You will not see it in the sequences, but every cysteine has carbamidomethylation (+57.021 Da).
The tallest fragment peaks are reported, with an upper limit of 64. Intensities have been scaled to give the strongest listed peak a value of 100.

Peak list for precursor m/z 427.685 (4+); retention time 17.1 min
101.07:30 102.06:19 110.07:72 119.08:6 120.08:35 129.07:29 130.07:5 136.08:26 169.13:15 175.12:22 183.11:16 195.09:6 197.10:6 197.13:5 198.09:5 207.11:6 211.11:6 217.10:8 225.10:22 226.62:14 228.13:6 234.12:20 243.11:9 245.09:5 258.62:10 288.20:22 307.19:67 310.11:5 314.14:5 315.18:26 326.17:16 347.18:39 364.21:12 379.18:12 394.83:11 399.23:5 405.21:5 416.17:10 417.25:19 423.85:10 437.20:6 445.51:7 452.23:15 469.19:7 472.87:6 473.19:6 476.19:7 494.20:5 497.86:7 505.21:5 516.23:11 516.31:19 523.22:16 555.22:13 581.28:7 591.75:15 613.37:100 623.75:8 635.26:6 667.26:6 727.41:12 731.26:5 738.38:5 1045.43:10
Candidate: LNFSHGDYEEHGM[+15.9949]R
Confidence: very strong, 99%
Elemental formula: C72H102N22O25S; Monoisotopic mass: 1706.7107 Da; Share of listed intensity explained: 41%
Annotated peaks: 102.06 imm(E), 110.07 imm(H), 120.08 imm(F), 136.08 imm(Y), 175.12 y1, 211.11 b2-NH3, 226.62 y4-CH4SO++, 228.13 b2, 258.62 y4++, 310.11 int HGD, 314.14 y5-H2O++, 315.18 y3-CH4SO, 379.18 y3, 416.17 y10+++, 437.20 y7-CH4SO++, 452.23 y4-CH4SO, 469.19 y7++, 494.20 y12+++, 516.23 y4, 523.22 b9-H2O++, 555.22 y9++, 581.28 b5-H2O, 591.75 y10-CH4SO++, 623.75 y10++, 635.26 y11-CH4SO++, 667.26 y11++, 1045.43 b9-H2O

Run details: Proteins were proteolysed with trypsin. Peptides were fragmented with HCD and the spectra were recorded on Q Exactive HF.